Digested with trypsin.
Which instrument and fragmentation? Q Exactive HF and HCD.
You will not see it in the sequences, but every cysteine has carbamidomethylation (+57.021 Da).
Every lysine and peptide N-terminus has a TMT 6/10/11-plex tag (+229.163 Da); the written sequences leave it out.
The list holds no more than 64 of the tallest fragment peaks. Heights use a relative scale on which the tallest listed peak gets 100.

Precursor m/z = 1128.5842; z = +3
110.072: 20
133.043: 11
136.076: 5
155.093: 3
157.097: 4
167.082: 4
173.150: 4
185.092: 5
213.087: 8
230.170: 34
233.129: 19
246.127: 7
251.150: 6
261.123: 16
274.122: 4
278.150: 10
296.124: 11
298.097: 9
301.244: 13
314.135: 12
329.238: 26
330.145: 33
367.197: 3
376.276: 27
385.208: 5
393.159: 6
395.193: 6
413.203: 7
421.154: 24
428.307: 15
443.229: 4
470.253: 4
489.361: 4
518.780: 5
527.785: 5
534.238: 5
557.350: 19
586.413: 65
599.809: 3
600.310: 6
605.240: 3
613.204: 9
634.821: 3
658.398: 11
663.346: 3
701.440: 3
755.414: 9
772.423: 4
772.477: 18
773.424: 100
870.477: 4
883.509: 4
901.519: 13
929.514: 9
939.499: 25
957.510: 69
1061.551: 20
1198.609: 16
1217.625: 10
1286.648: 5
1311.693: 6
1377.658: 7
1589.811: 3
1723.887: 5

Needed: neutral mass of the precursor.
Mass (neutral) 3382.731 Da, computed as (m/z − 1.00728) × 3.

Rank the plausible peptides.
VVETDPSPYCIVAPDTVIHCEGEPIK 0.99

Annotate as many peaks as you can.
110.07 -> immonium H, 133.04 -> immonium C(cam), 136.08 -> immonium Y, 157.10 -> internal PS-CO, 167.08 -> internal PS-H2O, 185.09 -> internal PS, 213.09 -> internal DP, 230.17 -> tag ion, 233.13 -> internal PY-CO, 246.13 -> internal CI-CO, 251.15 -> internal IH, 261.12 -> internal PY, 274.12 -> internal CI, 296.12 -> internal TDP-H2O, 298.10 -> internal HC, 301.24 -> a1, 314.14 -> internal TDP, 329.24 -> b1, 376.28 -> y1, 413.20 -> internal PDTV, 421.15 -> internal PYC, 428.31 -> b2, 489.36 -> y2, 534.24 -> internal PYCI, 557.35 -> b3, 586.41 -> y3, 599.81 -> y8++, 605.24 -> internal PSPYC, 658.40 -> b4, 663.35 -> internal PDTVIH, 755.41 -> b5-H2O, 772.48 -> y5, 773.42 -> b5, 870.48 -> b6, 883.51 -> y6-H2O, 901.52 -> y6, 929.51 -> a7, 939.50 -> b7-H2O, 957.51 -> b7, 1061.55 -> y7, 1198.61 -> y8, 1217.63 -> b9, 1311.69 -> y9, 1377.66 -> b10, 1589.81 -> b12, 1723.89 -> y13